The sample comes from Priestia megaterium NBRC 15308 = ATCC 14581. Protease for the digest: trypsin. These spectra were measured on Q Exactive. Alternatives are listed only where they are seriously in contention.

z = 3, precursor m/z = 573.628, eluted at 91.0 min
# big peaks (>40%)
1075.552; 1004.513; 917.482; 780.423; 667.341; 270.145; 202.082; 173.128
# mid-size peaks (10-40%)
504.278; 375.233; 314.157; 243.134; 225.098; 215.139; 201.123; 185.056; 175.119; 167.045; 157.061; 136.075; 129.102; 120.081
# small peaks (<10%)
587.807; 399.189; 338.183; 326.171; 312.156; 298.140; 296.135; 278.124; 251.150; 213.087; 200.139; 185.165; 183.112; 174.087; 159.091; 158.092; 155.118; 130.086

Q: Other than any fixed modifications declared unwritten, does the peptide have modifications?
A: Nope.

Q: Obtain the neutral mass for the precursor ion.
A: 1717.862 Da; that is (m/z − 1.00728) times 3.

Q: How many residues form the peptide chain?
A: 15 amino acid residues.

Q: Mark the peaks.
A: 175.12 y1 +R, 375.23 y3 +SL, 504.28 y4 +E, 667.34 y5 +Y, 780.42 y6 +L, 917.48 y7 +H, 1004.51 y8 +S, 1075.55 y9 +A, 202.08 b2 +SN, 158.09 y1-NH3, 185.06 b2-NH3, 298.14 b3-NH3, 174.09 a2, 173.13 internal TV-CO, 183.11 internal TV-H2O, 201.12 internal TV, 215.14 internal LE-CO, 225.10 internal SH, 243.13 internal LE, 251.15 internal HL, 278.12 internal ASH-H2O, 296.14 internal ASH, 338.18 internal SHL, 136.08 Imm-Y

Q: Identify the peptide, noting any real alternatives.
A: SNLETVASHLYESLR 99%

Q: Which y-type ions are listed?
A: y1, y3, y4, y5, y6, y7, y8 and y9.